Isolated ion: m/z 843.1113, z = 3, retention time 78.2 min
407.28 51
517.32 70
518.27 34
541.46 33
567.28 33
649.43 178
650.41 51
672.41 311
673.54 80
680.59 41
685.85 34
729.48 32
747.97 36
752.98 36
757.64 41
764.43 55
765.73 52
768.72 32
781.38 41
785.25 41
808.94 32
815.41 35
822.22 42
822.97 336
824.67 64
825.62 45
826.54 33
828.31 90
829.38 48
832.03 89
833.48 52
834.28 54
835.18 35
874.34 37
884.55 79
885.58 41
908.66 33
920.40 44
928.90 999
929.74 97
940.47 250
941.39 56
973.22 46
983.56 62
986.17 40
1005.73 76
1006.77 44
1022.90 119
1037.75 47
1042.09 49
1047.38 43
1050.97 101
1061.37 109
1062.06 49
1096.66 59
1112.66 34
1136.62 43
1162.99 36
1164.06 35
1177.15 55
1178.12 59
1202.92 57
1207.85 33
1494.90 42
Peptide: SALREDPDVILVGELRDLETMR
Assignment confidence: 99%
Molecular formula: C107H183N31O37S
Error: +0.3 ppm
Intensity explained: 52%
Backbone bonds with an ion: 11 of 21
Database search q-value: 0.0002
From protein: Twitching motility protein PilT (BAE27_15855, A0A1E7YRY7)
Position in protein: 191-212
Taxon: Acidithiobacillus caldus
Identified fragments: y3+ = 407.28, y8++ = 517.32, y5+ = 649.43, y5+ isotope = 650.41, b6+ = 672.41, b6+ isotope = 673.54, b14++ = 747.97, y6+ = 764.43, b8+ = 884.55, b8+ isotope = 885.58, y16++ = 928.90, b17++ = 940.47, b9+ = 983.56, y17++ = 986.17, y18++ = 1050.97, b19++ = 1061.37, b10+ = 1096.66, b21++ = 1177.15, b14+ = 1494.90

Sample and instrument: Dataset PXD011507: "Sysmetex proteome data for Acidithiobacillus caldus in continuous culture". Sample species: Acidithiobacillus caldus. Protein cleavage by trypsin. The instrument in this experiment was LTQ Orbitrap Elite; ions were fragmented by CID. Expect fragment mass errors of up to 0.5 m/z.